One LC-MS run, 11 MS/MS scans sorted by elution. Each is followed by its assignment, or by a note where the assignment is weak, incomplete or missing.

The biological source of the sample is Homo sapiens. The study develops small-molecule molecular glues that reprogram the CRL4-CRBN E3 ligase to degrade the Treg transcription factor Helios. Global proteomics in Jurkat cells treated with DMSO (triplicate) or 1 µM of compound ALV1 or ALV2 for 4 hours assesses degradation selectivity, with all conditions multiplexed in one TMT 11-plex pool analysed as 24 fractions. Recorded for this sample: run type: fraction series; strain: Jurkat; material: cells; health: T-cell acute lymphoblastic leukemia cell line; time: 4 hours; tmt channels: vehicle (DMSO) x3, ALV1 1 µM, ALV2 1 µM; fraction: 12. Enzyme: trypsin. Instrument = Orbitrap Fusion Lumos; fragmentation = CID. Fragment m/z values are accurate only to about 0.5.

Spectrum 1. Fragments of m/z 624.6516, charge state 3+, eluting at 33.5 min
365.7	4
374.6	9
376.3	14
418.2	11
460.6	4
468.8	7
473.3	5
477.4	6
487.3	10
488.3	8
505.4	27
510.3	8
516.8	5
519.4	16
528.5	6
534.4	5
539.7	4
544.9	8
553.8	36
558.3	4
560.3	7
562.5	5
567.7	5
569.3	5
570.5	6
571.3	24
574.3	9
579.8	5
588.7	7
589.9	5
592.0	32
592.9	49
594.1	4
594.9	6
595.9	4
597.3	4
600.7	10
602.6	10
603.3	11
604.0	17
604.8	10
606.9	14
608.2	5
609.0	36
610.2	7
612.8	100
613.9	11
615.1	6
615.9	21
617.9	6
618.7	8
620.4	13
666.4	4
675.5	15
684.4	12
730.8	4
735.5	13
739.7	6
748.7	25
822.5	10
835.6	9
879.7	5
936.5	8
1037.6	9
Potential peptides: {"(+229.16)-EQTFSGGTSQDT(+27.99)K(+229.16)": 0.90}
Neutral mass: 1870.933 Da
Annotation:
* 376.3 = y1
* 418.2 = y5^2+
* 487.3 = b2
* 505.4 = y2
* 519.4 = b8^2+
* 553.8 = b9-H2O^2+
* 569.3 = y9^2+
* 571.3 = b3-NH3
* 620.4 = y3
* 675.5 = b11-H2O^2+
* 684.4 = b11^2+ or y11-H2O^2+
* 735.5 = b4
* 822.5 = b5
* 835.6 = y5
* 936.5 = y6 or b7
* 1037.6 = b8

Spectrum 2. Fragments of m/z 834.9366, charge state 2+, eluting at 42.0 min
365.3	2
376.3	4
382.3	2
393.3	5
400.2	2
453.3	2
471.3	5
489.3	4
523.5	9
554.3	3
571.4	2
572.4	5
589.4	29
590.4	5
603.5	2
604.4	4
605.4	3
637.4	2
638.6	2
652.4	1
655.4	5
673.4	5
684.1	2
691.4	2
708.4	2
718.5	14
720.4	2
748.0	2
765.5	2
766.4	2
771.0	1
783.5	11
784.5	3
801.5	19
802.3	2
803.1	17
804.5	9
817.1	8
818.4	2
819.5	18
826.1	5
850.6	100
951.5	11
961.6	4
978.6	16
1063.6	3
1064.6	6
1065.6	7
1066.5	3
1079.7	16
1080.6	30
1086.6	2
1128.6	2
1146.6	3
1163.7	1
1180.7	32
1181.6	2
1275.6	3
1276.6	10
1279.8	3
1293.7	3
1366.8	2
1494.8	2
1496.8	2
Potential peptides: {"SSGASVTTQPTEFK(+229.16)": 0.99}
Neutral mass: 1667.859 Da
Annotation:
* 376.3 = y1
* 471.3 = b6-H2O
* 489.3 = b6
* 523.5 = y2
* 572.4 = b7-H2O
* 590.4 = b7
* 652.4 = y3
* 673.4 = b8-H2O
* 691.4 = b8
* 748.0 = y12^2+
* 801.5 = b9-H2O
* 802.3 = b9-H2O 13C
* 819.5 = b9
* 826.1 = parent-H2O^2+
* 850.6 = y5
* 961.6 = y6-NH3
* 978.6 = y6
* 1079.7 = y7
* 1128.6 = b12-H2O
* 1146.6 = b12
* 1180.7 = y8
* 1181.6 = y8 13C
* 1275.6 = b13-H2O
* 1276.6 = b13-NH3
* 1279.8 = y9
* 1293.7 = b13

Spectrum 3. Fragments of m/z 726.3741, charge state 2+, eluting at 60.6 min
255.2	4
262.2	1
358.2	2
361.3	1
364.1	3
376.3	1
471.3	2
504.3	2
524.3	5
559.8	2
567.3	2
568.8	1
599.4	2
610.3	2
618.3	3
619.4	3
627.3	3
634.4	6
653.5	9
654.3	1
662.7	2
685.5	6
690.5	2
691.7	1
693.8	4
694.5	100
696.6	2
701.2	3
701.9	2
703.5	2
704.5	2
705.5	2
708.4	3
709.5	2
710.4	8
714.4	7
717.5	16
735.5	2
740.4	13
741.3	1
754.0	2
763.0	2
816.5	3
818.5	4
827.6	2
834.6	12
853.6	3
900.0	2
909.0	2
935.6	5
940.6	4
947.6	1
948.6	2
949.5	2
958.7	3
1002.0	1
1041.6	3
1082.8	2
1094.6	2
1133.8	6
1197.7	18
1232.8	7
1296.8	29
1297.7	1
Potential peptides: {"(+229.16)-QLYTVTM(+15.99)DVH": 0.99}
Neutral mass: 1450.734 Da; Specificity: one end was not made by the enzyme
Annotation:
* 255.2 = y2
* 358.2 = b1
* 618.3 = y5
* 634.4 = b3
* 735.5 = b4
* 816.5 = b5-H2O
* 818.5 = y7
* 834.6 = b5
* 935.6 = b6
* 1082.8 = b7
* 1197.7 = b8
* 1296.8 = b9
* 1297.7 = b9 13C

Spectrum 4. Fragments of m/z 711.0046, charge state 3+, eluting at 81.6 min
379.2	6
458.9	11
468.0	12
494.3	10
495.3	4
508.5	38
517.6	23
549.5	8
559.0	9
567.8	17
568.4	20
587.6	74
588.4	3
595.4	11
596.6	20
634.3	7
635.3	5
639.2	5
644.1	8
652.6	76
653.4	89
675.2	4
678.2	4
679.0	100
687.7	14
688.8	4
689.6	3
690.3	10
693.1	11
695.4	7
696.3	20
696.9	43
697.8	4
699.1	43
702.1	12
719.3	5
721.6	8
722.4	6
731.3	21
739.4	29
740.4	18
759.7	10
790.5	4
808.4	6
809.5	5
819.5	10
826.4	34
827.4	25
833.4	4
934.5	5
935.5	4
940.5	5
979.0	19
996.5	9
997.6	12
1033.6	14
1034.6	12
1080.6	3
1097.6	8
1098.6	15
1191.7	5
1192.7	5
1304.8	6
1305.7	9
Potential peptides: {"(+229.16)-DDC(+57.02)VNTVTGISSGTDGFR isolated at M+1": 0.90, "(+229.16)-DDC(+57.02)VN(+0.98)TVTGISSGTDGFR": 0.10}
Either deamidation, or the instrument picked a heavier isotope.
Neutral mass: 2129.992 Da (M+1 peak)
Annotation for the leading candidate:
* 379.2 = y3
* 468.0 = b6^2+
* 494.3 = y4
* 495.3 = y4 13C
* 549.5 = y11^2+
* 587.6 = b9-H2O^2+
* 595.4 = y5
* 596.6 = b9^2+
* 634.3 = y6-H2O
* 644.1 = b10-H2O^2+
* 652.6 = y6 or b10^2+
* 687.7 = b11-H2O^2+
* 696.3 = b11^2+
* 719.3 = b4
* 739.4 = y7
* 740.4 = y7 13C
* 759.7 = b13-H2O^2+
* 808.4 = y8-H2O
* 826.4 = y8
* 833.4 = b5
* 934.5 = b6
* 935.5 = b6 13C
* 996.5 = y10
* 1033.6 = b7
* 1034.6 = b7 13C
* 1080.6 = y11-NH3
* 1097.6 = y11
* 1191.7 = b9
* 1304.8 = b10

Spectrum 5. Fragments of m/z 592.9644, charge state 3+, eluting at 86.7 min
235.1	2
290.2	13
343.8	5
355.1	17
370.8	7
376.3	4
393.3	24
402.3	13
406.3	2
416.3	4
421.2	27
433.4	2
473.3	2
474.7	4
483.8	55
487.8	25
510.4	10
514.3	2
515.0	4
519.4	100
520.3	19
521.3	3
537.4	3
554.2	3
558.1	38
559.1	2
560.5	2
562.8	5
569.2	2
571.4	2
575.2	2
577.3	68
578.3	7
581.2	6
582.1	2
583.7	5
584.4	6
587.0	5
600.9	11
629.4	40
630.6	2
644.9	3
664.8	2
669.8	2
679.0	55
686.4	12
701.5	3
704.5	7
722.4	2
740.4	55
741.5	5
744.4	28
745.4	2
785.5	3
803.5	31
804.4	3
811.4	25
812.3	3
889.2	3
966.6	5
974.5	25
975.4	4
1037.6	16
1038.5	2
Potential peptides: {"(+229.16)-SVGSGSVYAYGVMDR": 0.99}
Neutral mass: 1775.871 Da; Specificity: one end was not made by the enzyme
Annotation:
* 290.2 = y2
* 370.8 = y6^2+
* 393.3 = b7-H2O^2+
* 402.3 = b7^2+
* 406.3 = y7^2+
* 416.3 = b2
* 421.2 = y3
* 473.3 = b3
* 483.8 = b8^2+
* 487.8 = y8^2+
* 510.4 = b9-H2O^2+
* 519.4 = b9^2+
* 520.3 = y4
* 521.3 = y4 13C
* 537.4 = y9^2+
* 560.5 = b4
* 577.3 = y5
* 578.3 = y5 13C
* 629.4 = b11^2+
* 679.0 = b12^2+
* 686.4 = b6-H2O
* 704.5 = b6
* 740.4 = y6
* 741.5 = y6 13C
* 744.4 = b13^2+
* 785.5 = b7-H2O
* 803.5 = b7
* 804.4 = b7 13C
* 811.4 = y7
* 812.3 = y7 13C
* 966.6 = b8
* 974.5 = y8
* 975.4 = y8 13C
* 1037.6 = b9
* 1038.5 = b9 13C

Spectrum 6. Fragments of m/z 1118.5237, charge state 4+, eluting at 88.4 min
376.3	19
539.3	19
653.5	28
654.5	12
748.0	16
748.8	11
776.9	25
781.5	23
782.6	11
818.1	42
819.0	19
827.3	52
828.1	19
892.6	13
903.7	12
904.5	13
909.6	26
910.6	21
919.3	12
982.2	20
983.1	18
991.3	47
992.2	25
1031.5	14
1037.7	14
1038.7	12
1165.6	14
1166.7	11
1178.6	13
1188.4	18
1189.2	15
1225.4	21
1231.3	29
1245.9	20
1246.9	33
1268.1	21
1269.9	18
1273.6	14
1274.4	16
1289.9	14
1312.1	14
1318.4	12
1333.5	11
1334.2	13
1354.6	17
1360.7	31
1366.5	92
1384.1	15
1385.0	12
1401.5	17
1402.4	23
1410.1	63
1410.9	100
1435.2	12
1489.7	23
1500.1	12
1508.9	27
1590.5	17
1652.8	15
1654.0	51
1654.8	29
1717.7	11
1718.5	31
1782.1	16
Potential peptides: {"(+229.16)-HDSYGN(+0.98)QFSTQGTPSGSPFPSQQTTM(+15.99)YQQQQQNYK(+229.16)": 0.45, "(+229.16)-HDSYGNQFSTQ(+0.98)GTPSGSPFPSQQTTM(+15.99)YQQQQQNYK(+229.16)": 0.20, "(+229.16)-HDSYGNQ(+0.98)FSTQGTPSGSPFPSQQTTM(+15.99)YQQQQQNYK(+229.16)": 0.10, "(+229.16)-HDSYGNQFSTQGTPSGSPFPSQ(+0.98)QTTM(+15.99)YQQQQQNYK(+229.16)": 0.05}
Positional isomers that this scan does not fully resolve.
Neutral mass: 4470.066 Da
Annotation for the leading candidate:
* 376.3 = y1
* 539.3 = y2
* 653.5 = y3
* 654.5 = y3 13C
* 776.9 = b12^2+
* 781.5 = y4
* 782.6 = y4 13C
* 827.3 = b13^2+
* 892.6 = y5-NH3
* 903.7 = y12^2+
* 904.5 = b6
* 909.6 = y5
* 991.3 = b17^2+
* 1037.7 = y6
* 1165.6 = y7
* 1166.7 = y7 13C
* 1245.9 = y18^2+
* 1269.9 = b22^2+
* 1333.5 = b23^2+
* 1384.1 = b24^2+
* 1410.1 = y22^2+
* 1654.0 = b28^2+ or b13
* 1717.7 = b29^2+
* 1782.1 = b30^2+

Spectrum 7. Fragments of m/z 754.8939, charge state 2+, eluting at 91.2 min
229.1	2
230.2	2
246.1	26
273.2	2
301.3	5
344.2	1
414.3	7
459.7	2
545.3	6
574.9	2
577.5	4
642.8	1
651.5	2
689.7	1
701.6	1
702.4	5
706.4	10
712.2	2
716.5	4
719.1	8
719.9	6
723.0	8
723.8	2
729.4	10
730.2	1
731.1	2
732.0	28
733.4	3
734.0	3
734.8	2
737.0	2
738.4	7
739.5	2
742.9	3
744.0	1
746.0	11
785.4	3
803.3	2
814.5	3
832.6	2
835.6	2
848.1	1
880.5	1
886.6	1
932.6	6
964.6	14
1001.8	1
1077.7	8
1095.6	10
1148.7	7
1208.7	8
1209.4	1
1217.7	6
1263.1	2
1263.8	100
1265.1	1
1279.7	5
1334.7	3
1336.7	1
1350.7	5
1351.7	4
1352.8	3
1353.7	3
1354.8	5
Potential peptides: {"(+229.16)-ALYET(+27.99)ELADAR": 0.90}
Neutral mass: 1507.773 Da
Annotation:
* 246.1 = y2
* 301.3 = b1
* 545.3 = y5
* 577.5 = b3
* 706.4 = b4
* 746.0 = parent-H2O^2+
* 785.4 = y7-H2O
* 835.6 = b5
* 932.6 = y8
* 964.6 = b6
* 1095.6 = y9
* 1148.7 = b8
* 1208.7 = y10
* 1263.8 = b9
* 1334.7 = b10

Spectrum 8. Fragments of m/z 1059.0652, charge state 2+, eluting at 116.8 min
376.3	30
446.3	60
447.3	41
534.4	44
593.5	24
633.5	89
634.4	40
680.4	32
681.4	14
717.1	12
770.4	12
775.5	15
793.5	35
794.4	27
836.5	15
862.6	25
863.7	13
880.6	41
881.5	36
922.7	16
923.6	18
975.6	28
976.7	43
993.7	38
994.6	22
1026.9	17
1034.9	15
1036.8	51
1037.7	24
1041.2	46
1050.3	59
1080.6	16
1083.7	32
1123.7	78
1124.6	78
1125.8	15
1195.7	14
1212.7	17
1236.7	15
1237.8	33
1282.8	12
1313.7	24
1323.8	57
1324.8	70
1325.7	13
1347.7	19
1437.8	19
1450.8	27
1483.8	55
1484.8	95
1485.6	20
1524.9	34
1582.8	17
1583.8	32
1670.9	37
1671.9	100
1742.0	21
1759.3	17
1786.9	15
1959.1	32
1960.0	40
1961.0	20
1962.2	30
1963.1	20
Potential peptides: {"(+229.16)-TDFSLSISNSSDVSAK(+229.16) isolated at M+1": 0.55, "(+229.16)-TDFSLSISN(+0.98)SSDVSAK(+229.16)": 0.40}
Either deamidation, or the instrument picked a heavier isotope.
Neutral mass: 2116.116 Da (M+1 peak)
Annotation for the leading candidate:
* 376.3 = y1
* 446.3 = b2
* 534.4 = y3
* 593.5 = b3
* 633.5 = y4
* 634.4 = y4 13C
* 680.4 = b4
* 681.4 = b4 13C
* 775.5 = b5-H2O
* 793.5 = b5
* 862.6 = b6-H2O
* 863.7 = b6-H2O 13C
* 880.6 = b6
* 922.7 = y7
* 975.6 = b7-H2O
* 993.7 = b7
* 994.6 = b7 13C
* 1036.8 = y8
* 1037.7 = y8 13C
* 1080.6 = b8
* 1123.7 = y9
* 1236.7 = y10
* 1323.8 = y11
* 1483.8 = b12
* 1582.8 = b13
* 1670.9 = y14

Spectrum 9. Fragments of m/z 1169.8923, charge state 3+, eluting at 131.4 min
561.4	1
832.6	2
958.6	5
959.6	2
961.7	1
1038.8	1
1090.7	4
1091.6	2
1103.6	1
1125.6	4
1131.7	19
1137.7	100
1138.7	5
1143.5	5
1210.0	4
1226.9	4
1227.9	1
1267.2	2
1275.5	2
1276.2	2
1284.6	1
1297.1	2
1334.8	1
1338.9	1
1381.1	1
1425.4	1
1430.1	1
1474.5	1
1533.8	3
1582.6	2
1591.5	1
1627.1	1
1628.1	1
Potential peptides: {"(+229.16)-DSQGLLDS(+79.97)SLMASGTASRSEDEESLAGQK(+229.16)": 0.30, "(+229.16)-DSQGLLDSSLMASGTASRS(+79.97)EDEESLAGQK(+229.16)": 0.15, "(+229.16)-DSQGLLDSSLMASGTAS(+79.97)RSEDEESLAGQK(+229.16)": 0.15, "(+229.16)-DSQGLLDSS(+79.97)LMASGTASRSEDEESLAGQK(+229.16)": 0.10}
Positional isomers that this scan does not fully resolve.
Neutral mass: 3506.655 Da
Annotation for the leading candidate:
* 958.6 = b7
* 959.6 = b7 13C
* 961.7 = y7
* 1090.7 = y8
* 1091.6 = y8 13C
* 1125.6 = b8
* 1137.7 = parent-H3PO4^3+
* 1210.0 = b21^2+
* 1226.9 = y22-H3PO4^2+
* 1334.8 = y10

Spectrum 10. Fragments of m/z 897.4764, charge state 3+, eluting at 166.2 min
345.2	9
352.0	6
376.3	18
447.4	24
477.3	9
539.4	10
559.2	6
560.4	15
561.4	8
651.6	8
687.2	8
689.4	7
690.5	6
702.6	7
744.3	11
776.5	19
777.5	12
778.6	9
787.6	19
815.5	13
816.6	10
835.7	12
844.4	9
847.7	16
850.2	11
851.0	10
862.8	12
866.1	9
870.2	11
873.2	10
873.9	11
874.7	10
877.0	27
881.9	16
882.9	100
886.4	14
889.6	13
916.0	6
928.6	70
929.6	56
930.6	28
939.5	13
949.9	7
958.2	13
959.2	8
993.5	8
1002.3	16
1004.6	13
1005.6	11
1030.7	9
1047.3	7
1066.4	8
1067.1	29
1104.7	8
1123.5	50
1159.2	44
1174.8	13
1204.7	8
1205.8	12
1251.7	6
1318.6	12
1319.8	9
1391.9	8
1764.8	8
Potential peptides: {"(+229.16)-N(+0.98)GHYIIPQM(+15.99)ADSLDLSELAK(+229.16)": 0.98}
Neutral mass: 2689.407 Da
Annotation:
* 345.2 = b1
* 352.0 = b4^2+
* 376.3 = y1
* 447.4 = y2
* 539.4 = b3
* 560.4 = y3
* 651.6 = y10-H2O^2+
* 687.2 = y11-H2O^2+
* 689.4 = y4
* 702.6 = b4
* 744.3 = b11^2+
* 776.5 = y5
* 777.5 = y5 13C
* 787.6 = b12^2+
* 815.5 = b5
* 844.4 = b13^2+
* 873.2 = y14-H2O^2+
* 881.9 = y14^2+
* 889.6 = y6
* 928.6 = b6
* 958.2 = b15^2+
* 1004.6 = y7
* 1066.4 = b17^2+
* 1204.7 = y9

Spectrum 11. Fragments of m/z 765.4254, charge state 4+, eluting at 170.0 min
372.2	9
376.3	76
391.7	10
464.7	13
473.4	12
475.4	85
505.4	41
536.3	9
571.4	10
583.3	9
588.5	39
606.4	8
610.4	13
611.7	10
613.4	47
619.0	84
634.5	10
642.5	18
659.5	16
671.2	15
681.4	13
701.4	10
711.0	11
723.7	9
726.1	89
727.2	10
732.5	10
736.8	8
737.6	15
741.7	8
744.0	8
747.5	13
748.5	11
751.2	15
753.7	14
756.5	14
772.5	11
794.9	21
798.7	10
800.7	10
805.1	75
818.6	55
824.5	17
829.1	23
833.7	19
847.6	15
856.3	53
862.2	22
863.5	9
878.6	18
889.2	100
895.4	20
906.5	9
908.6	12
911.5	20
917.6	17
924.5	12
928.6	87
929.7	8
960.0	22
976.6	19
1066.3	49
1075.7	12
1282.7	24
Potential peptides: {"(+229.16)-GAAAAATGQPGT(+27.99)APAGTPGAPPLAGMAIVK(+229.16)": 0.35}
Neutral mass: 3057.672 Da
Annotation:
* 376.3 = y1
* 475.4 = y2
* 571.4 = b5
* 588.5 = y3
* 613.4 = y10^2+
* 642.5 = b6 or y4-NH3
* 659.5 = y4
* 726.1 = b15^2+
* 772.5 = y5-H2O or a8
* 805.1 = b17^2+ or y15^2+
* 847.6 = y6
* 889.2 = y17^2+
* 908.6 = b20-H2O^2+
* 911.5 = b9-NH3
* 917.6 = b20^2+
* 924.5 = y18^2+
* 928.6 = b9
* 929.7 = b9 13C
* 1066.3 = y21^2+
* 1282.7 = b13